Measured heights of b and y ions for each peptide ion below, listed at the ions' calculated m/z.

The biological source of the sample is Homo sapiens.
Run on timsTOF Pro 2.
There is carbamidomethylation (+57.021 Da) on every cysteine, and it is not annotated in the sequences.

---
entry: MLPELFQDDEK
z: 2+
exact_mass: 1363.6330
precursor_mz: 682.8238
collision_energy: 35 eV
mass_to_charge: [1233.600,1120.516,1023.463,894.420,781.336,634.268,506.209,391.182]
abundance: [66.11,100.00,38.72,37.08,16.13,51.61,75.83,41.94]
annotation: ["y10","y9","y8","y7","y6","y5","y4","y3"]

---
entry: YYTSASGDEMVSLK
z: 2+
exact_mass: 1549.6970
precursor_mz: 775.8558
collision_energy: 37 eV
mass_to_charge: [1387.641,1291.515,1224.578,1204.483,1123.530,1105.414,1036.498,965.461,878.429,845.331,821.407,730.304,706.380,673.283,586.251,577.338,515.214,446.297,428.182,347.229,327.134,260.197]
abundance: [21.11,3.46,100.00,15.58,68.85,6.92,47.07,97.22,39.79,3.46,25.27,14.54,54.69,8.31,6.92,39.79,42.55,39.79,70.61,81.30,50.54,26.64]
annotation: ["y13","b12","y12","b11","y11","b10","y10","y9","y8","b8","y7","b7","y6","b6","b5","y5","b4","y4","b3","y3","b2","y2"]

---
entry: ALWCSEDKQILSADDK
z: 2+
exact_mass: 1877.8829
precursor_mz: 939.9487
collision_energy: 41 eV
mass_to_charge: [1694.769,1348.659,1344.662,1231.578,1132.584,1017.557,862.340,761.404,747.313,648.320,618.270,535.236,531.238,448.204,377.167,262.140]
abundance: [43.33,39.99,38.33,41.67,39.99,36.67,46.66,81.69,16.66,58.35,100.00,50.00,38.33,39.99,93.31,76.66]
annotation: ["y14","y12","b11","b10","y10","y9","b7","y7","b6","y6","b5","y5","b4","y4","y3","y2"]

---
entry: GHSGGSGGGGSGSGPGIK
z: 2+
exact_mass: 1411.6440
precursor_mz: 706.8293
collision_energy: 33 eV
mass_to_charge: [1218.571,1131.539,1074.517,1017.496,930.464,816.421,597.238,558.325,540.216,471.293,339.141,282.120]
abundance: [28.56,62.84,100.00,100.00,30.00,77.15,57.13,14.28,32.86,14.28,78.56,58.59]
annotation: ["y16","y15","y14","y13","y12","y10","b8","y6","b7","y5","b4","b3"]